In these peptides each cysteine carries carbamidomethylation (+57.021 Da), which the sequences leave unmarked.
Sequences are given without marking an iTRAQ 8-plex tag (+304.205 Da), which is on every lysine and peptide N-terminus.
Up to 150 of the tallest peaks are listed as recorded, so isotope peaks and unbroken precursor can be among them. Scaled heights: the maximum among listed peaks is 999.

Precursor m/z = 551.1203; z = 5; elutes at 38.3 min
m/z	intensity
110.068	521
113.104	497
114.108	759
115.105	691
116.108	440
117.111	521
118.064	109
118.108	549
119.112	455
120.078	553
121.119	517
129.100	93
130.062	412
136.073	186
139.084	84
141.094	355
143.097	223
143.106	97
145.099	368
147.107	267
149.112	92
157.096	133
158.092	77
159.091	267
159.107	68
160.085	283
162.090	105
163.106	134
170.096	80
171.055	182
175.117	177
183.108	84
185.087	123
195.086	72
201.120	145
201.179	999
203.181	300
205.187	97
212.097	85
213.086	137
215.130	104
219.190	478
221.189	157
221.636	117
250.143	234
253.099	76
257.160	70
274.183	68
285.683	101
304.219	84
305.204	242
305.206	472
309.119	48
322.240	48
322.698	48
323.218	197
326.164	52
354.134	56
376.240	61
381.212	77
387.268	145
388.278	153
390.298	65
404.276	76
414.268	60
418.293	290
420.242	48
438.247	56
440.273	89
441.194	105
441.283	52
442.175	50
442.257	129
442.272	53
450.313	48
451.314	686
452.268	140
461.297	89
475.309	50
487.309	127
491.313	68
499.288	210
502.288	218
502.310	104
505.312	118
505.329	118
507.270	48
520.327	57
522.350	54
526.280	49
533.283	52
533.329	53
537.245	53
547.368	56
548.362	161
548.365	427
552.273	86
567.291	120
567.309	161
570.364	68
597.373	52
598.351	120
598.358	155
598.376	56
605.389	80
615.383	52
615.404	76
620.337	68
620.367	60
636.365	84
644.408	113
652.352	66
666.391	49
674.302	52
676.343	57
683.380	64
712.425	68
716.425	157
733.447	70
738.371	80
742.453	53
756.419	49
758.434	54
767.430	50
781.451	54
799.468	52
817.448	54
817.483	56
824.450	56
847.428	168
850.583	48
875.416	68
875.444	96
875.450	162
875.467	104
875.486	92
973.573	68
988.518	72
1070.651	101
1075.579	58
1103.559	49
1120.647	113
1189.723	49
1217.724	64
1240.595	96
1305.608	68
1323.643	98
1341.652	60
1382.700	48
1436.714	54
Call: HGVYNPNKIFGVTTLDIVR
Confidence: 90%
Error: -1.5 ppm; Share of listed intensity explained: 34%; Protein match: Malate dehydrogenase, mitochondrial (Mdh2, P08249); Location: 158-176; Organism: Mus musculus; Precursor neutral mass: 2750.565 Da
Peak annotations:
175.117 y1+
274.183 y2+
387.268 y3+
502.288 y4+
615.383 y5+
716.425 y6+
817.483 y7+
973.573 y9+
1120.647 y10+
442.272 b1+
221.636 b1++
499.288 b2+
250.143 b2++
598.358 b3+
381.212 b4++
875.467 b5+
158.092 y1-NH3+
257.160 y2-NH3+
597.373 y5-H2O+
598.351 y5-NH3+
799.468 y7-H2O+
414.268 a1+
570.364 a3+
110.068 immonium H
136.073 immonium Y
113.104 tag reporter
114.108 tag reporter
115.105 tag reporter
116.108 tag reporter
117.111 tag reporter
118.108 tag reporter
119.112 tag reporter
121.119 tag reporter

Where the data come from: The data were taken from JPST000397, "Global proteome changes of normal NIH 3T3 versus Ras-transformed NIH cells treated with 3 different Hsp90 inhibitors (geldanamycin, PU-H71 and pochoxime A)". The biological material was derived from Mus musculus. The sample: material: cultured fibroblast cells; time: 24 h treatment; medium: DMEM with 10% fetal bovine serum; mixed in run: normal NIH-3T3 and Ras-transformed NIH-3T3 cells treated with vehicle (DMSO), geldanamycin, PU-H71 or pochoxime A. Digestion of the proteins employed trypsin. Measured on TripleTOF 5600.